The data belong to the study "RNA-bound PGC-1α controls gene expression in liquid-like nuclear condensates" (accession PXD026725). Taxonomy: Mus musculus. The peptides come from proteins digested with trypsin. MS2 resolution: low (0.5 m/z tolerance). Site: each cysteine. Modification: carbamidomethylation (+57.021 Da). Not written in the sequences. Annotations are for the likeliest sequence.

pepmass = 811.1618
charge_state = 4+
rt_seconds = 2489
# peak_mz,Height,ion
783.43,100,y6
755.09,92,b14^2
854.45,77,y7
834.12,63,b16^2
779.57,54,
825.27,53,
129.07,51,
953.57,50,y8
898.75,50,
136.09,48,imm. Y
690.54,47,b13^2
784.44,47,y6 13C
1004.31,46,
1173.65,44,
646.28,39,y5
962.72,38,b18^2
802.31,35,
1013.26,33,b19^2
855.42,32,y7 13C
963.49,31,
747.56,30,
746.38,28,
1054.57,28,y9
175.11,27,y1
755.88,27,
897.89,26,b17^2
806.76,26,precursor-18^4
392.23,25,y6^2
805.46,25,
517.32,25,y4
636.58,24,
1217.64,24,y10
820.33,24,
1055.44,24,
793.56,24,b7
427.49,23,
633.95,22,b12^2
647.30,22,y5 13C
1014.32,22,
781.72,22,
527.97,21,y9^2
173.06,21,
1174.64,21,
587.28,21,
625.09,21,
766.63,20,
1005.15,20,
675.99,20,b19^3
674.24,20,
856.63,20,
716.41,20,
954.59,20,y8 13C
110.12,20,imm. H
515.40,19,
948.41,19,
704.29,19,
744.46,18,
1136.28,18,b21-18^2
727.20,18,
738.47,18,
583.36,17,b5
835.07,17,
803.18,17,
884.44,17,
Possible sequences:
- VNGRRPLTTSPSLEGTQETYTVAHEENVR (prob. 99%)
Chemical formula: C136H221N43O49; Calculated mass: 3240.6123 Da; Precursor error: +1.8 ppm; Intensity explained: 52%; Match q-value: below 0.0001; Organism: Mus musculus; Order not shown by the fragments: V1-R5, P6-L7, T8-S12, G15-T16, E26-V28